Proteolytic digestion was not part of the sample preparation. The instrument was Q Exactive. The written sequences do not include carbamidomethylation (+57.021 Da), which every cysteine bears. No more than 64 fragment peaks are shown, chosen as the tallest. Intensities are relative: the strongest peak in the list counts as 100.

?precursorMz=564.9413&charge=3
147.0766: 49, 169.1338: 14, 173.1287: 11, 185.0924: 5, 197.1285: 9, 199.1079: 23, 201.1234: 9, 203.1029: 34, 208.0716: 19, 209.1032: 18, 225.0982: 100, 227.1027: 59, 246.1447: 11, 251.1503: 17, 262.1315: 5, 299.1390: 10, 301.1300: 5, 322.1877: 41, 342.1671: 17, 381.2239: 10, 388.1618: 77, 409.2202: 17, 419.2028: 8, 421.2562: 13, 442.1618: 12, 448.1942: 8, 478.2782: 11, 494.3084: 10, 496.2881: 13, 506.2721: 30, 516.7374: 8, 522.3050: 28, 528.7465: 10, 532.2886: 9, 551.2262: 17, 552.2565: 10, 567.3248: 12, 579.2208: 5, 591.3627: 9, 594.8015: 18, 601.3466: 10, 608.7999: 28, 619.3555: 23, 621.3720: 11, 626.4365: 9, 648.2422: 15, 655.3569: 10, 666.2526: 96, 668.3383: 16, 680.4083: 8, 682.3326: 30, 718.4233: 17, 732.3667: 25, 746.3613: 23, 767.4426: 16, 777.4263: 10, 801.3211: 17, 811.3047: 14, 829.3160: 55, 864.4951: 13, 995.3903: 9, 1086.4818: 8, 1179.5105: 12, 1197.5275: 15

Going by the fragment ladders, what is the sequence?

Precursor m/z = 564.9413, charge = 3+, neutral mass = 1691.802 Da.

Stepping through the y ions from the C-terminus, beginning from water plus a proton (19.018):
y1 147.0766: +128.0588 = Q
y2 246.1447: +99.0681 = V
y4 496.2881: +250.1434 = a gap that could be H + L/I
y5 567.3248: +71.0367 = A
y6 680.4083: +113.0835 = L/I
y7 767.4426: +87.0343 = S
y8 864.4951: +97.0525 = P
Taking the last y ion from MH+ leaves 828.31 = an unresolved gap

b series (read from the N-terminus; start 1.007, a proton):
b2 225.0982: +224.0909 = a gap that could be H + S
b3 388.1618: +163.0636 = Y
b4 551.2262: +163.0644 = Y
b5 666.2526: +115.0264 = D
b6 829.3160: +163.0634 = Y
b ion 1197.5275: +368.2115 = an unresolved gap

What the steps support is <gap 224.0909>YYDYPSLA<gap 250.1434>VQ; they leave the rest open. Leu and Ile weigh the same, so both are written L.

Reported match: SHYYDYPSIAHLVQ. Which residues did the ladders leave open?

Gap 224.0909 -> SH (224.091)
Gap 250.1434 -> HL (250.143)
Whole peptide: calculated 1691.794 Da, measured 1691.802.

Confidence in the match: secure, 99%
Ion assignments:
147.0766 → y1
246.1447 → y2
496.2881 → y4
567.3248 → y5
680.4083 → y6
767.4426 → y7
864.4951 → y8
225.0982 → b2
388.1618 → b3
551.2262 → b4
666.2526 → b5
829.3160 → b6
1197.5275 → b10
478.2782 → y4-H2O
648.2422 → b5-H2O
811.3047 → b6-H2O
995.3903 → b8-H2O
1179.5105 → b10-H2O
801.3211 → a6
173.1287 → int SI-CO
185.0924 → int PS
201.1234 → int SI
209.1032 → int AH
251.1503 → int HL
301.1300 → int HY
322.1877 → int IAH
409.2202 → int SIAH
421.2562 → int AHLV
442.1618 → int YYD
506.2721 → int PSIAH
579.2208 → int HYYD
619.3555 → int PSIAHL